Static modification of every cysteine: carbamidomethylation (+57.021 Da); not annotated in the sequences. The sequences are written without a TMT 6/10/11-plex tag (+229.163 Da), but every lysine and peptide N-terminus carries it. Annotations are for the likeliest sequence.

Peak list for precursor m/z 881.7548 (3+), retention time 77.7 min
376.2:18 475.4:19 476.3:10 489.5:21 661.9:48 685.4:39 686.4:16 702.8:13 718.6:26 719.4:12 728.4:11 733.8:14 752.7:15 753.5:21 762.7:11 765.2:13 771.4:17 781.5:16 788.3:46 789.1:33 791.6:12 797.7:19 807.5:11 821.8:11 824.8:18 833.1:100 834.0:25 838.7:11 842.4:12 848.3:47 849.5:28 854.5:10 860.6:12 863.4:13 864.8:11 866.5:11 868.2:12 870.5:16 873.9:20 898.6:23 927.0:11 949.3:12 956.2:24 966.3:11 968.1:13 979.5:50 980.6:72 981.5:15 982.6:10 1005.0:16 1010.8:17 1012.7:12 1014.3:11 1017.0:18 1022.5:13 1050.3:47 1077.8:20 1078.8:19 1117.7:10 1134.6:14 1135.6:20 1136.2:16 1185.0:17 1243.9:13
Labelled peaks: 685.4 (y6), 848.3 (y7), 1050.3 (y9), 781.5 (b5), 718.6 (b11(2+)), 797.7 (b13(2+)), 898.6 (b15(2+)), 1135.6 (b19(2+)), 833.1 (y15(2+) or b14(2+)), 979.5 (y8 or b7), 686.4 (y6 iso1), 849.5 (y7 iso1)
Peptide call: HGEEVTPEDVLSAAMYPDVFAH
Conf.: 0.75
Close rivals: other, 0.25

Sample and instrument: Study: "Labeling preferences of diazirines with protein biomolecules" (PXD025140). Derived from Homo sapiens. Experimental condition: strain: SK-N-SH; material: cells; extract: streptavidin enrichment of probe-labelled proteins, tryptic peptides; fraction: fraction 3. enzyme=trypsin. Data were collected with CID fragmentation on Orbitrap Fusion. Low-resolution MS/MS; allow 0.5 m/z on fragment masses.